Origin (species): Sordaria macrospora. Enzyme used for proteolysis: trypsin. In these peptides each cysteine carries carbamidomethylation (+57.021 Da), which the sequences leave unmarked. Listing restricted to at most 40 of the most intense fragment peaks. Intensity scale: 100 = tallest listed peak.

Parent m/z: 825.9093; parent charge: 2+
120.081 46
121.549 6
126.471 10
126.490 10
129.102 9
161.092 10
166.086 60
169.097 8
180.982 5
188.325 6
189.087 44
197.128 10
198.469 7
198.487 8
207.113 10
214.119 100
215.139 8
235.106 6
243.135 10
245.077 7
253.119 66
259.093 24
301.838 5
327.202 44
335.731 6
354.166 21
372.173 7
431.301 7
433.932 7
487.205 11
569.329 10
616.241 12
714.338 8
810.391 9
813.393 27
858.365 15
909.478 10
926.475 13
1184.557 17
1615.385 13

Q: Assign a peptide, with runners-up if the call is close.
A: VNILEDEIEEITSF
Assignment confidence: 0.99

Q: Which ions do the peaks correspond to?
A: 120.08 (Imm-F), 161.09 (internal TS-CO), 166.09 (y1), 189.09 (internal TS), 197.13 (internal IT-H2O), 214.12 (b2), 215.14 (internal IT), 235.11 (y2-H2O), 243.14 (internal LE), 245.08 (internal ED), 253.12 (y2), 259.09 (internal EE), 327.20 (b3), 354.17 (y3), 372.17 (internal EIE), 487.21 (internal LEDE), 569.33 (b5), 813.39 (b7), 926.48 (b8), 1184.56 (b10)

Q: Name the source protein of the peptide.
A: Alpha-mannosidase (SMACR_00353, A0A8S8ZHH8), residues 1052 to 1065.

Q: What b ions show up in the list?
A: b2, b3, b5, b7, b8 and b10.

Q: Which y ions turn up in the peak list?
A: y1, y2 and y3.

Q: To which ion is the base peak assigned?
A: Identity of m/z 214.119: b2 - the first 2 residues (VN), charge 1+.